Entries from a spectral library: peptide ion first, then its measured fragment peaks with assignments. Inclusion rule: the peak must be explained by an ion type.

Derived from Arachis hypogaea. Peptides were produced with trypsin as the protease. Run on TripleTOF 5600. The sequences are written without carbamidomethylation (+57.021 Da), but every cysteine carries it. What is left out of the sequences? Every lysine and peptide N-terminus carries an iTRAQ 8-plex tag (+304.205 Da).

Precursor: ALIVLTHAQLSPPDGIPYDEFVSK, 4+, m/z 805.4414
110.069; 20 "immonium H" | 376.151; 100 "int PYD" | 376.249; 38 "b1" | 451.317; 79 "y1" | 489.333; 30 "b2" |
505.196; 45 "int PYDE" | 538.352; 91 "y2" | 602.417; 28 "b3" | 626.401; 26 "b9 2+" | 637.431; 29 "y3" |
701.500; 26 "b4" | 717.447; 19 "b11-H2O 2+" | 784.490; 19 "y4" | 814.573; 27 "b5" | 909.540; 30 "b15 2+" |
1028.564; 17 "y6" | 1052.661; 17 "b7" | 1123.714; 18 "b8" | 1288.688; 32 "y8" | 1451.886; 15 "b11" |
1761.028; 17 "b14"
Estimated probability: 0.99

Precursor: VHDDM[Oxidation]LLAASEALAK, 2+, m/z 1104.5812
404.281; 90 "b1" | 451.315; 100 "y1" | 513.342; 18 "a2" | 522.345; 53 "y2" | 541.341; 29 "b2" |
635.439; 29 "y3" | 656.360; 38 "b3" | 706.479; 29 "y4" | 771.392; 56 "b4" | 993.598; 38 "y7" |
1031.530; 31 "b6" | 1064.623; 40 "y8" | 1144.614; 28 "b7" | 1151.639; 19 "b8-CH4SO" | 1215.641; 21 "b8" |
1286.689; 19 "b9"
Estimated probability: 0.99

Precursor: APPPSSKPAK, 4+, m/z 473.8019
157.097; 1 "int PS-CO" | 169.095; 1 "int PA" | 185.092; 1 "int PS" | 348.252; 5 "a1" | 376.247; 100 "b1" |
451.314; 9 "y1" | 522.354; 4 "y2" | 619.407; 3 "y3" | 1051.700; 1 "y4" | 1225.761; 3 "y6" |
1322.810; 7 "y7" | 1419.870; 2 "y8"
Estimated probability: 0.99